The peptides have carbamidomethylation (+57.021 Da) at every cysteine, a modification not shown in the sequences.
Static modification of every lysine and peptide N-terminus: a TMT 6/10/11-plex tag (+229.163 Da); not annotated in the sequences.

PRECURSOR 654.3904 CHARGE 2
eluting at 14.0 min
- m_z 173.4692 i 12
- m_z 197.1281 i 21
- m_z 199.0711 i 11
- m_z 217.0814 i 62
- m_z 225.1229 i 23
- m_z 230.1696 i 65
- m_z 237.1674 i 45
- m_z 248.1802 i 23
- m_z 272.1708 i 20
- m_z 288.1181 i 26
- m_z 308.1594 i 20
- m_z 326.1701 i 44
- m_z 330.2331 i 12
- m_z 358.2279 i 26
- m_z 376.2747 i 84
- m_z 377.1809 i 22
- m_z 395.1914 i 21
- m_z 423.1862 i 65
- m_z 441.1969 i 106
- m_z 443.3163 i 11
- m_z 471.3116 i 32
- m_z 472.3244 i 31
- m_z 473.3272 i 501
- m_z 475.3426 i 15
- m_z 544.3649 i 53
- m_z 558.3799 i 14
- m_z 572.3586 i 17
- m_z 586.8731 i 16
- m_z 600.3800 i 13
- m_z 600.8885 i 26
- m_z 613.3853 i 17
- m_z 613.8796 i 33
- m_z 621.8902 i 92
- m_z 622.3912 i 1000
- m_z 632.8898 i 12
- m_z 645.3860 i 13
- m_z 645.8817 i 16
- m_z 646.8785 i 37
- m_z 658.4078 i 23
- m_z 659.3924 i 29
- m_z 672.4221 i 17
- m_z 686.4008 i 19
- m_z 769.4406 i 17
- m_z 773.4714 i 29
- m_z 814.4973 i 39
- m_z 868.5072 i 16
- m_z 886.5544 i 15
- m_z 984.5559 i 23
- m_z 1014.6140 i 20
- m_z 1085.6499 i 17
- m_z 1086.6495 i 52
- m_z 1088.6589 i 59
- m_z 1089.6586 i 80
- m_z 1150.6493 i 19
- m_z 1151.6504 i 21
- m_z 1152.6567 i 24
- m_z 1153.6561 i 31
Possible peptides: {"GALTNM[+15.9949]VK": "near certain"}
Mods: oxidation on M6; Chemical formula: C51[13C]8H104N12[15N]2O16S; Calculated mass: 1306.7685 Da; Precursor error: -1.7 ppm; Organism: Chaetomium thermophilum
Identified fragments:
- m_z 173.4692 i 12 ion unassigned
- m_z 197.1281 i 21 ion unassigned
- m_z 199.0711 i 11 ion unassigned
- m_z 217.0814 i 62 ion unassigned
- m_z 225.1229 i 23 ion unassigned
- m_z 230.1696 i 65 ion cleaved tag
- m_z 237.1674 i 45 ion unassigned
- m_z 248.1802 i 23 ion unassigned
- m_z 272.1708 i 20 ion unassigned
- m_z 288.1181 i 26 ion unassigned
- m_z 308.1594 i 20 ion unassigned
- m_z 326.1701 i 44 ion unassigned
- m_z 330.2331 i 12 ion a2
- m_z 358.2279 i 26 ion b2
- m_z 376.2747 i 84 ion y1
- m_z 377.1809 i 22 ion unassigned
- m_z 395.1914 i 21 ion unassigned
- m_z 423.1862 i 65 ion unassigned
- m_z 441.1969 i 106 ion unassigned
- m_z 443.3163 i 11 ion a3
- m_z 471.3116 i 32 ion b3
- m_z 472.3244 i 31 ion unassigned
- m_z 473.3272 i 501 ion unassigned
- m_z 475.3426 i 15 ion y2
- m_z 544.3649 i 53 ion a4
- m_z 558.3799 i 14 ion y3-CH4SO
- m_z 572.3586 i 17 ion b4
- m_z 586.8731 i 16 ion unassigned
- m_z 600.3800 i 13 ion unassigned
- m_z 600.8885 i 26 ion unassigned
- m_z 613.3853 i 17 ion unassigned
- m_z 613.8796 i 33 ion unassigned
- m_z 621.8902 i 92 ion unassigned
- m_z 622.3912 i 1000 ion prec-CH4SO++
- m_z 632.8898 i 12 ion unassigned
- m_z 645.3860 i 13 ion prec-H2O++
- m_z 645.8817 i 16 ion prec-NH3++
- m_z 646.8785 i 37 ion unassigned
- m_z 658.4078 i 23 ion a5
- m_z 659.3924 i 29 ion unassigned
- m_z 672.4221 i 17 ion y4-CH4SO
- m_z 686.4008 i 19 ion b5
- m_z 769.4406 i 17 ion b6-CH4SO
- m_z 773.4714 i 29 ion y5-CH4SO
- m_z 814.4973 i 39 ion unassigned
- m_z 868.5072 i 16 ion b7-CH4SO
- m_z 886.5544 i 15 ion y6-CH4SO
- m_z 984.5559 i 23 ion unassigned
- m_z 1014.6140 i 20 ion unassigned
- m_z 1085.6499 i 17 ion unassigned
- m_z 1086.6495 i 52 ion unassigned
- m_z 1088.6589 i 59 ion unassigned
- m_z 1089.6586 i 80 ion unassigned
- m_z 1150.6493 i 19 ion unassigned
- m_z 1151.6504 i 21 ion unassigned
- m_z 1152.6567 i 24 ion unassigned
- m_z 1153.6561 i 31 ion unassigned

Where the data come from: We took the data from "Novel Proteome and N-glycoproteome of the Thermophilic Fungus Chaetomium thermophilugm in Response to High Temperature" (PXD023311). In terms of species, the sample is from Thermochaetoides thermophila. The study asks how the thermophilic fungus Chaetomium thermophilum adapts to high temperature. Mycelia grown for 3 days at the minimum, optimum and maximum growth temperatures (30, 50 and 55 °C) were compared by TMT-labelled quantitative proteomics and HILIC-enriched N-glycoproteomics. Experimental condition: strain: CGMCC 3.17990; material: mycelium; medium: CCM medium; time: 3 days growth; temperature: 30, 50 and 55 °C mixed in one TMT set; fraction: 5. Proteins were cut into peptides with trypsin. The mass spectrometer used was Q Exactive Plus, with HCD as the fragmentation method.